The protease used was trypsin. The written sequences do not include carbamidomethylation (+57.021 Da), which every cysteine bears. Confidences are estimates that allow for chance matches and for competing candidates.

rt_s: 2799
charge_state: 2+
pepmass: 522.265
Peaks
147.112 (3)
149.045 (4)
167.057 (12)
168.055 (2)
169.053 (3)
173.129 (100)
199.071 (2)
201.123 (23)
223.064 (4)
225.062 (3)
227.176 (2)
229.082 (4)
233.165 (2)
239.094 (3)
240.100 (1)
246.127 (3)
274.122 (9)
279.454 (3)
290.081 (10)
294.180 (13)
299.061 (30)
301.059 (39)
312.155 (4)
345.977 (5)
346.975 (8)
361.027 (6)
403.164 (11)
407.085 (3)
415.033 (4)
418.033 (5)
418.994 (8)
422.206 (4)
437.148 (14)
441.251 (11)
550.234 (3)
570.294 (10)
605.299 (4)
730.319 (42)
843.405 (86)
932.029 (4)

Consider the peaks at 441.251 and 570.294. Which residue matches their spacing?
Delta = 129.043; match: glutamate (E) (residue mass 129.043).

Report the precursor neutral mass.
Multiplying (m/z − 1.00728) by 2 gives a neutral mass of 1042.515 Da.

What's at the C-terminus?
K, lysine.

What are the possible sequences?
SILCEFFK - 0.99

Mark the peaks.
m/z 147.112: y1
m/z 294.180: y2
m/z 441.251: y3
m/z 570.294: y4
m/z 730.319: y5
m/z 843.405: y6
m/z 422.206: y6^2
m/z 201.123: b2
m/z 173.129: a2
m/z 227.176: internal IL
m/z 246.127: internal LC-28
m/z 274.122: internal LC
m/z 290.081: internal CE
m/z 403.164: internal LCE
m/z 437.148: internal CEF
m/z 550.234: internal LCEF

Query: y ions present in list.
y1, y2, y3, y4, y5 and y6.

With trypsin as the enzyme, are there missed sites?
Zero missed sites.

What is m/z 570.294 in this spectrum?
For m/z 570.294, the assignment is y4: the last 4 residues (EFFK), charge 1+.

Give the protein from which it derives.
Zinc finger CCCH domain-containing protein 21 (At2g20280, Q9SK74), residues 91 to 98 (other genes whose proteins hold it: 2).